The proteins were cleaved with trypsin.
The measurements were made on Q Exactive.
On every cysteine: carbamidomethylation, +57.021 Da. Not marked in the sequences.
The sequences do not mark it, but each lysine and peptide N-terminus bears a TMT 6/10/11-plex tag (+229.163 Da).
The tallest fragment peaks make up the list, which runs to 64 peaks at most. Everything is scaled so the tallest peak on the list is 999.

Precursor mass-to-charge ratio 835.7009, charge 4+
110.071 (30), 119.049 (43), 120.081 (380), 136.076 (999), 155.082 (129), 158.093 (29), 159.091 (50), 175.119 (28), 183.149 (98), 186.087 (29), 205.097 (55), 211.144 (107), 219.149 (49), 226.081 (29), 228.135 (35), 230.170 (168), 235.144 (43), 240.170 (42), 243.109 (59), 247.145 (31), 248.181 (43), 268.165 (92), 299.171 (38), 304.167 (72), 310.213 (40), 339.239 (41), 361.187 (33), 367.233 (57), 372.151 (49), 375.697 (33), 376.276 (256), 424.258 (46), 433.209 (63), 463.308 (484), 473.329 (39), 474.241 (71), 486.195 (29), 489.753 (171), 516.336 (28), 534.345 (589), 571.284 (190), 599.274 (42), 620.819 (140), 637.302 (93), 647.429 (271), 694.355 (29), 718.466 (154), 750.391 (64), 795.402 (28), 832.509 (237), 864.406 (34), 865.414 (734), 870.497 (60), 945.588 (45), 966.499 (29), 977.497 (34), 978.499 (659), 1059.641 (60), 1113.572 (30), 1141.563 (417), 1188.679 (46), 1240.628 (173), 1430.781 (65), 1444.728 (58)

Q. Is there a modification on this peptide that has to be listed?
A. None to report.

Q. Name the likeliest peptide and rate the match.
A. EDYLDIYVFGVGPLVNQENINALASK
P(correct): 99%

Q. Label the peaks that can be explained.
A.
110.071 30 unknown
119.049 43 unknown
120.081 380 imm. F
136.076 999 imm. Y
155.082 129 internal-GP
158.093 29 internal-NA-CO
159.091 50 unknown
175.119 28 unknown
183.149 98 internal-PL-CO
186.087 29 internal-NA
205.097 55 internal-FG
211.144 107 internal-PL
219.149 49 internal-VF-CO
226.081 29 unknown
228.135 35 internal-NI
230.170 168 intact tag
235.144 43 unknown
240.170 42 unknown
243.109 59 internal-NQ
247.145 31 internal-VF
248.181 43 unknown
268.165 92 internal-GPL
299.171 38 internal-INA
304.167 72 internal-VFG
310.213 40 internal-PLV
339.239 41 unknown
361.187 33 internal-FGVG
367.233 57 internal-VGPL
372.151 49 internal-NQE
375.697 33 unknown
376.276 256 y1
424.258 46 internal-PLVN
433.209 63 unknown
463.308 484 y2
473.329 39 unknown
474.241 71 b2
486.195 29 internal-NQEN
489.753 171 unknown
516.336 28 y3-H2O
534.345 589 y3
571.284 190 unknown
599.274 42 unknown
620.819 140 unknown
637.302 93 b3
647.429 271 y4
694.355 29 unknown
718.466 154 y5
750.391 64 b4
795.402 28 unknown
832.509 237 y6
864.406 34 unknown
865.414 734 b5
870.497 60 y14^2+
945.588 45 y7
966.499 29 unknown
977.497 34 unknown
978.499 659 b6
1059.641 60 y8
1113.572 30 a7
1141.563 417 b7
1188.679 46 y9
1240.628 173 b8
1430.781 65 y11
1444.728 58 b10

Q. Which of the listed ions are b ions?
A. b2, b3, b4, b5, b6, b7, b8 and b10.